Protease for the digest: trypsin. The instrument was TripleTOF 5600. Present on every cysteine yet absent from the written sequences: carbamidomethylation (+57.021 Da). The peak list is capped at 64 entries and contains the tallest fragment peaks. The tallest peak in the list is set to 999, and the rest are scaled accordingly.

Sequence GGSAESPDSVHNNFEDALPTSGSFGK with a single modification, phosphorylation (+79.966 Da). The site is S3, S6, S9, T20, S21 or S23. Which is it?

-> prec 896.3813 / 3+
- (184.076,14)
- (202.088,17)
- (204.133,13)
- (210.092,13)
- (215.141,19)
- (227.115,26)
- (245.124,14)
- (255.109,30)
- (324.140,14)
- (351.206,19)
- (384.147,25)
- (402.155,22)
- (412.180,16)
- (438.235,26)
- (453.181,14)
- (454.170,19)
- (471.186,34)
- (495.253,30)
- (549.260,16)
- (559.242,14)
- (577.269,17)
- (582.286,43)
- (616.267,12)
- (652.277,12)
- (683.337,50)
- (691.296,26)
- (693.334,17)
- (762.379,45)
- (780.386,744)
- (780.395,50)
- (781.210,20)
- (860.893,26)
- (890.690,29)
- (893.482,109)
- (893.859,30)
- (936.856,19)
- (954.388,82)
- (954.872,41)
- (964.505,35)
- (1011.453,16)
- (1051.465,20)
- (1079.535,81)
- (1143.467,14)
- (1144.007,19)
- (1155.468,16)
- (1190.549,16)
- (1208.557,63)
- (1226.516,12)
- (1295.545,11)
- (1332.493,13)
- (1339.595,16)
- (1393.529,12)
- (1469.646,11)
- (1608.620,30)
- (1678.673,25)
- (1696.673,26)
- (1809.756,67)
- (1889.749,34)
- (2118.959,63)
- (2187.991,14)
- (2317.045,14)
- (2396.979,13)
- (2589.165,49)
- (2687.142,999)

The site is S6, that is, GGSAES[+79.9663]PDSVHNNFEDALPTSGSFGK. Checked against b(5) at 402.155 and y(21)++ at 1143.467: S6 fits, no fit for S3. Fits S6, not S9: y(19)++ at 1011.453 and y(20) at 2118.959. y(8) at 780.386, y(9) at 893.482 and y(11) at 1079.535 can be explained by S6 but not by T20.

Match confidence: 95%
Matched peaks: 780.386 is y(8), 893.482 is y(9), 954.388 is b(18)++, 1079.535 is y(11), 1809.756 is b(18)-H3PO4, 2118.959 is y(20), 1208.557 is y(12), 683.337 is y(7), 762.379 is y(8)-H2O, 582.286 is y(6), 964.505 is y(10), 471.186 is b(6)-H3PO4, 1889.749 is b(18)-H2O, 495.253 is y(5), 255.109 is b(4)-H2O, 1608.620 is b(15), 890.690 is prec-NH3+++, 691.296 is b(14)-H3PO4++, 860.893 is y(16)++, 1696.673 is b(17)-H3PO4, 438.235 is y(4), 384.147 is b(5)-H2O, 402.155 is b(5), 1051.465 is y(20)-NH3++, 351.206 is y(3), 1011.453 is y(19)++, 1190.549 is y(12)-H2O, 2187.991 is y(21)-H3PO4, 1143.467 is y(21)++, 2317.045 is y(22)-H3PO4, 2396.979 is y(22)-H2O, 1332.493 is b(13), 204.133 is y(2)